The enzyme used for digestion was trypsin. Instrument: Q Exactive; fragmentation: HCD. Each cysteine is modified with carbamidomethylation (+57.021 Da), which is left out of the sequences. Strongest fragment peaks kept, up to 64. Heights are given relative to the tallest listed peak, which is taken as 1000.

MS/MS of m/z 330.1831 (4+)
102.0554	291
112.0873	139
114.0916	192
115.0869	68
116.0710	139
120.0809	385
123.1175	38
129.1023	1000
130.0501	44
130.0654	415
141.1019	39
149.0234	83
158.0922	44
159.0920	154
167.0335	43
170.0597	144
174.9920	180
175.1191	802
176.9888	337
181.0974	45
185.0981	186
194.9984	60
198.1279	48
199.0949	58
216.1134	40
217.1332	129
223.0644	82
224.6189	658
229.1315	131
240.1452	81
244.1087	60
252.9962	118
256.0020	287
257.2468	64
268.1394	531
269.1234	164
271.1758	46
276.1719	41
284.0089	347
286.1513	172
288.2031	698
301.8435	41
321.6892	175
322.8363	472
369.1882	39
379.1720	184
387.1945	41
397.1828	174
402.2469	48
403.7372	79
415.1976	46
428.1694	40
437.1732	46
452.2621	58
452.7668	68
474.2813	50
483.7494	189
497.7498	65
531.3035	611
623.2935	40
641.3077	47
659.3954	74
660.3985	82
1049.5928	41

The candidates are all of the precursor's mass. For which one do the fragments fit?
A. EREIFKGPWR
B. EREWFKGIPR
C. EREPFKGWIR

C
The counts of b and y ions that match are 5 for A, 5 for B and 10 for C.

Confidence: 99%
Assigned peaks: 175.1191 is y1+, 288.2031 is y2+, 531.3035 is y4+, 268.1394 is b2-H2O+, 120.0809 is immonium F, 102.0554 is a1+, 321.6892 is y5-NH3++, 397.1828 is b3-H2O+, 286.1513 is b2+, 269.1234 is b2-NH3+, 159.0920 is immonium W, 112.0873 is immonium R-NH3, 229.1315 is y3-NH3++, 403.7372 is y6++, 659.3954 is y5+, 244.1087 is internal GW, 199.0949 is b3-H2O++, 452.2621 is y7++, 474.2813 is y3+, 641.3077 is b5-H2O+, 415.1976 is b3+, 271.1758 is y2-NH3+, 158.0922 is y1-NH3+, 276.1719 is internal FK, 301.8435 is y7+++, 387.1945 is a3+, 216.1134 is internal GW-CO